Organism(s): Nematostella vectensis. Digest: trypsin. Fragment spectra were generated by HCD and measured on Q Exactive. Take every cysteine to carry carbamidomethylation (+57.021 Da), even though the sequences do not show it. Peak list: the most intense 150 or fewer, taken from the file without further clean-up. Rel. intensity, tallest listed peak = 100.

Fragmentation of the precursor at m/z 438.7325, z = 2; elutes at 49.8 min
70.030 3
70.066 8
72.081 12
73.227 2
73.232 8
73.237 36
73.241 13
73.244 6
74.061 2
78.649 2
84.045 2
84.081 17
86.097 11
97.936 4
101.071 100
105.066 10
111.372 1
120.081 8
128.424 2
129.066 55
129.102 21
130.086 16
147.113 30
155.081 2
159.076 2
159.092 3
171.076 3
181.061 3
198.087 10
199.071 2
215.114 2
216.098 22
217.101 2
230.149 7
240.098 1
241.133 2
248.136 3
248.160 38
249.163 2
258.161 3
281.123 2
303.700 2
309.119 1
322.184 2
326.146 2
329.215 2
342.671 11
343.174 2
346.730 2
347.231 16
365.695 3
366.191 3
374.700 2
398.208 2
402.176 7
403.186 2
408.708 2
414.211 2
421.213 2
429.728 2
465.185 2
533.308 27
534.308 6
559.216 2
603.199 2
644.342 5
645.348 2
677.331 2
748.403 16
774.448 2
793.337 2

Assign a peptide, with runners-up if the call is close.
GASQWVTK [99%]

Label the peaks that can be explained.
101.071 (a2) | 129.066 (b2) | 248.160 (y2) | 147.113 (y1) | 533.308 (y4) | 216.098 (b3) | 129.102 (y1-H2O) | 84.081 (imm(K-NH3)) | 347.231 (y3) | 130.086 (y1-NH3) | 748.403 (y6) | 72.081 (imm(V)) | 198.087 (b3-H2O) | 230.149 (y2-H2O) | 402.176 (int SQW) | 534.308 (y4 13C) | 644.342 (y5-NH3) | 365.695 (y6-H2O 2+) | 366.191 (y6-NH3 2+) | 159.092 (imm(W)) | 429.728 (precursor-H2O 2+) | 84.045 (imm(Q-NH3)) | 322.184 (y5-H2O 2+) | 326.146 (b4-H2O) | 414.211 (int QWV) | 159.076 (int AS) | 374.700 (y6 2+) | 645.348 (y5-NH3 13C) | 217.101 (b3 13C) | 74.061 (imm(T)) | 249.163 (y2 13C) | 329.215 (y3-H2O)

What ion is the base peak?
The signal at m/z 101.071 is annotated a2: the first 2 residues (GA), charge 1+, minus CO.